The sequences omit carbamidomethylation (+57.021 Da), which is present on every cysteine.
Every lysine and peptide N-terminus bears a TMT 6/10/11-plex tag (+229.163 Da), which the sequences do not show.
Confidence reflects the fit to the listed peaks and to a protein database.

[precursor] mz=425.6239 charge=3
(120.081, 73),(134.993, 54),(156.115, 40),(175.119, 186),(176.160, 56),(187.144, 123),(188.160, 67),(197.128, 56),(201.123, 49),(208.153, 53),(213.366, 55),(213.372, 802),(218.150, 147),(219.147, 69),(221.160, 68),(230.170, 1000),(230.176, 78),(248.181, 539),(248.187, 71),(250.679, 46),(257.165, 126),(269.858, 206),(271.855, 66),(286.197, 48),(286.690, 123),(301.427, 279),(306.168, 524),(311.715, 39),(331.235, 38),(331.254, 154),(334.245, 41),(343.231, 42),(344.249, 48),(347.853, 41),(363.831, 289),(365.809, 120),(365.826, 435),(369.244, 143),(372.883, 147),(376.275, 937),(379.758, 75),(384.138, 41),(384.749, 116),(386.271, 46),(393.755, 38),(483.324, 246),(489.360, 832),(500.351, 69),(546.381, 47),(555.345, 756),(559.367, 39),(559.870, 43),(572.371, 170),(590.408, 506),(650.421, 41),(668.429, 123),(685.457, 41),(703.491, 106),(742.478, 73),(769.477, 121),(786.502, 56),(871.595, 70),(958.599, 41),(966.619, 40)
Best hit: LSAAITLK (0.90)
Elemental formula: C53[13C]8H109N11[15N]2O15 | Share of listed intensity explained: 31% | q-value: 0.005 | Protein: Nuclear pore complex protein Nup133 (Nup133, Q8R0G9) | Location: 646-653 | Order not fixed by the main ion series: L1-A4
Assigned peaks: 230.170: cleaved tag, 376.275: y(1), 489.360: y(2), 590.408: y(3), 703.491: y(4), 786.502: b(6)

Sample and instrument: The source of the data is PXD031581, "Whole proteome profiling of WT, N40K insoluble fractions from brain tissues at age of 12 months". Derived from Mus musculus. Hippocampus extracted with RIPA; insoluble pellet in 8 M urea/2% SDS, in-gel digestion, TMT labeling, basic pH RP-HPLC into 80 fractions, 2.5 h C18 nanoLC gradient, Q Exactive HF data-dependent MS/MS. Sample conditions: run type: fraction series; material: hippocampus; time: 12 months of age; extract: RIPA-insoluble fraction (8 M urea, 2% SDS); tmt mix: wild type and N40K transgenic; fraction: 28. Cleavage enzyme: trypsin. MS2 spectra: HCD, acquired on Q Exactive HF.